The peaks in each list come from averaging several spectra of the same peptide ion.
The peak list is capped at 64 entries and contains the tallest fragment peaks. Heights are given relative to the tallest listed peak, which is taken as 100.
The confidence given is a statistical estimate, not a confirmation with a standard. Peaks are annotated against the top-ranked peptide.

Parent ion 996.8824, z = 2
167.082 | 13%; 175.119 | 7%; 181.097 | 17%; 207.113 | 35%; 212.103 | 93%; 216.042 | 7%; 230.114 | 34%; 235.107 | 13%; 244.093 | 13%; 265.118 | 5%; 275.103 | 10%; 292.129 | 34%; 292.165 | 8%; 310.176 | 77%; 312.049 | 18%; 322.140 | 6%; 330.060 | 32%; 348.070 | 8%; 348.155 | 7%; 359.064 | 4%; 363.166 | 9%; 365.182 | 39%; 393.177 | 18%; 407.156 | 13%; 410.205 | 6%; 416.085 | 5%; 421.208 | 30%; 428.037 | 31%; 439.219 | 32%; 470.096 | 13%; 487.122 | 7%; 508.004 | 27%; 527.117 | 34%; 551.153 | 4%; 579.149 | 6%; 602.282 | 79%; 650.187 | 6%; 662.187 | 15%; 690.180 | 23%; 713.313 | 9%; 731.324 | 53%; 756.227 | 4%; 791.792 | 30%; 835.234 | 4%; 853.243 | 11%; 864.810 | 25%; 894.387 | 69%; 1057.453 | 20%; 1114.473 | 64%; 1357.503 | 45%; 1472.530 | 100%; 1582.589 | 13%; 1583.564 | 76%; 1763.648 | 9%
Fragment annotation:
* 310.176 = y2 +YK
* 439.219 = y3 +E
* 602.282 = y4 +Y
* 731.324 = y5 +E
* 894.387 = y6 +Y
* 1057.453 = y7 +Y
* 1114.473 = y8 +G
* 1357.503 = y9 +Y[+79.9663]
* 1472.530 = y10 +D
* 1763.648 = y12 +YQ
* 230.114 = b3 +ASA
* 393.177 = b4 +Y
* 292.165 = y2-18
* 421.208 = y3-18
* 713.313 = y5-18
* 1582.589 = y11-18
* 1583.564 = y11-17
* 791.792 = y11-18^2+
* 212.103 = b3-18
* 365.182 = a4
* 207.113 = AY-28 internal
* 235.107 = AY internal
* 244.093 = QD internal
* 292.129 = YQ internal
* 322.140 = SAY internal
* 359.064 = DY[+79.9663] internal
* 363.166 = AYQ internal
* 407.156 = YQD internal
* 416.085 = DY[+79.9663]G internal
* 487.122 = QDY[+79.9663] internal
* 579.149 = DY[+79.9663]GY internal
* 650.187 = YQDY[+79.9663] internal
* 216.042 = imm. Y(ph)
Peptide call: ASAYQDY[+79.9663]GYYEYEYK
P(correct): 99%
PTMs: phosphorylation on Y7; Matched intensity: 77%; Species: Escherichia coli; Stretches of unproven order: A1-A3, Y14-K15

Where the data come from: Material from Escherichia coli was analysed. Precursor fragmentation: HCD.